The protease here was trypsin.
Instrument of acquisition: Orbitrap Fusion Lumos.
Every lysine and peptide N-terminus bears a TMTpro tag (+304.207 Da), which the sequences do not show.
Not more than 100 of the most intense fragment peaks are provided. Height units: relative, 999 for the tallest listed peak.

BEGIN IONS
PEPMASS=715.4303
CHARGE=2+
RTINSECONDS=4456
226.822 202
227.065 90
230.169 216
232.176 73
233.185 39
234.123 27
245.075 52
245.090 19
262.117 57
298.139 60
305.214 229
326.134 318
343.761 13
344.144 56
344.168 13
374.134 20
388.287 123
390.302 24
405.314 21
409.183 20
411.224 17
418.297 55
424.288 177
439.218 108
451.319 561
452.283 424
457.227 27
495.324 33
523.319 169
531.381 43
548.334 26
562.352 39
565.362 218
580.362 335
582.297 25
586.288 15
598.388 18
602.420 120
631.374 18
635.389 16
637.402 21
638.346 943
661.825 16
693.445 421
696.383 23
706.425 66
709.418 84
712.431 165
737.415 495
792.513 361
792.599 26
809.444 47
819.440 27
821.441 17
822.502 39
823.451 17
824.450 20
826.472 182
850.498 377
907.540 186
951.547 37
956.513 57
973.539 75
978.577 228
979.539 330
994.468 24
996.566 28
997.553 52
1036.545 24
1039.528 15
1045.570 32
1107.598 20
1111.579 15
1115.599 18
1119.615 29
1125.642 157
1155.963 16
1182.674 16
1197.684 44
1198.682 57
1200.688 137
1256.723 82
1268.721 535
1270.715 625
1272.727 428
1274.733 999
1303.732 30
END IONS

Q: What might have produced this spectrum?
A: FADVLEK (0.99)

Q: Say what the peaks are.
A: 305.214 cleaved tag, 424.288 a1, 451.319 y1, 452.283 b1, 457.227 int(DVLE), 495.324 a2, 523.319 b2, 562.352 y2-18, 580.362 y2, 638.346 b3, 693.445 y3, 706.425 prec-18(2+), 709.418 a4, 737.415 b4, 792.513 y4, 822.502 a5, 850.498 b5, 907.540 y5, 951.547 a6, 978.577 y6, 979.539 b6

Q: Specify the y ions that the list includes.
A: y1, y2, y3, y4, y5 and y6.

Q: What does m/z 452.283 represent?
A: m/z 452.283 = b1; the first residue (F), charge 1+.